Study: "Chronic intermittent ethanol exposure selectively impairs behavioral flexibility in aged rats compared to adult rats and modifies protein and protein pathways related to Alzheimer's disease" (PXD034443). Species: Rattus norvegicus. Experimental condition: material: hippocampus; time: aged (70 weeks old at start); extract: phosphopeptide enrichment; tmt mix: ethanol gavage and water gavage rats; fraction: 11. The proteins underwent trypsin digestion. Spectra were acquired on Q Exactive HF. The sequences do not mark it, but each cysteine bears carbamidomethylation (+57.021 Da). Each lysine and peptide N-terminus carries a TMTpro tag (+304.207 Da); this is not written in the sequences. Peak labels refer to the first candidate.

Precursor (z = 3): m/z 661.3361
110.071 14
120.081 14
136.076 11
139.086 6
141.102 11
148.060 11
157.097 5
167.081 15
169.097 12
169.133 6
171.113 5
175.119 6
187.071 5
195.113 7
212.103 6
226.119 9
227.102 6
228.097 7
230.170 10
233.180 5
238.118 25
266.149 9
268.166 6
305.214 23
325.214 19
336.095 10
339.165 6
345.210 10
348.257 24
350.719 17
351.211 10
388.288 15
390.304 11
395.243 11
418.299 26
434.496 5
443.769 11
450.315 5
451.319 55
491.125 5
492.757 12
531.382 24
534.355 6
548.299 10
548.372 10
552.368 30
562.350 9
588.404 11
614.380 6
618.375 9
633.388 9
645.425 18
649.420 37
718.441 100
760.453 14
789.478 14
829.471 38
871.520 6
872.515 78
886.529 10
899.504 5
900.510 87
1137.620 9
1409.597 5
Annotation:
451.319 → y1 +K
552.368 → y2 +T
649.420 → y3 +P
325.214 → y3 2+
492.757 → y6 2+ +PAS[Phospho]
418.299 → b1 +L
531.382 → b2 +L
588.404 → b3 +G
645.425 → b4 +G
760.453 → b5 +D
534.355 → y2-H2O
718.441 → y4-H3PO4
789.478 → y5-H3PO4
395.243 → y5-H3PO4 2+
886.529 → y6-H3PO4
443.769 → y6-H3PO4 2+
829.471 → b6-H3PO4
900.510 → b7-H3PO4
390.304 → a1
141.102 → internal-AP-CO
169.097 → internal-AP
171.113 → internal-LG
336.095 → internal-S[Phospho]AP
305.214 → tag ion
Leading candidate: LLGGDS[Phospho]APAS[Phospho]PTK
P(correct): 0.99
Monoisotopic mass: 1980.9820 Da; Precursor mass error: +2.3 ppm; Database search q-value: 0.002; From protein: Transmembrane protein 176B (Tmem176b, Q925D4); Organism: Rattus norvegicus; Neutral mass: 1980.986 Da; Order not shown by the fragments: S6-A7, P8-S10